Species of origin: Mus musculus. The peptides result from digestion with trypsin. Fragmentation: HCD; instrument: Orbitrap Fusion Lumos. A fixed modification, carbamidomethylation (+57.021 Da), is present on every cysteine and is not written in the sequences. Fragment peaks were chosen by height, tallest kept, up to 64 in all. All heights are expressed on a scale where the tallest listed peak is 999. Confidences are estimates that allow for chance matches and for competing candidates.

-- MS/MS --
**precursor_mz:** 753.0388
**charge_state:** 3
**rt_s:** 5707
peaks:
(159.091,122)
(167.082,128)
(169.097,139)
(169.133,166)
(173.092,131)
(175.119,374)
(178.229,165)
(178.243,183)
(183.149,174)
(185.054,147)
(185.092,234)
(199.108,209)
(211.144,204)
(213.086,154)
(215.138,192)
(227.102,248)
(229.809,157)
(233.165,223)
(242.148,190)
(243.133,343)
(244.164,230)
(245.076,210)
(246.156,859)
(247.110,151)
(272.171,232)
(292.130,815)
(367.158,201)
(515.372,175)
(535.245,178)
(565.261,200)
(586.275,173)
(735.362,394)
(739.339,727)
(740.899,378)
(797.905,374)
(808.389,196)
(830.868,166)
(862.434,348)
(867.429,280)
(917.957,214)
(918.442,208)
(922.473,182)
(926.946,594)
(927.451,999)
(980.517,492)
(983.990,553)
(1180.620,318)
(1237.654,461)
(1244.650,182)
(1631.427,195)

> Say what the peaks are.
175.119: y1 +R
246.156: y2 +A
535.245: y5 +SSD
739.339: y7 +GF
867.429: y8 +K
980.517: y9 +L
1180.620: y11 +SI
1237.654: y12 +G
797.905: y15^2 +DEL
862.434: y16^2 +E
926.946: y17^2 +E
292.130: b3 +SGF
917.957: y17-H2O^2
918.442: y17-NH3^2
215.138: int IE-CO
243.133: int IE
245.076: int ED
927.451: y17^2 isotope

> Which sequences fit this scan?
SGFIEEDELGSILKGFSSDAR
How sure: high

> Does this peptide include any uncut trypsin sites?
Yes, 1: after K14.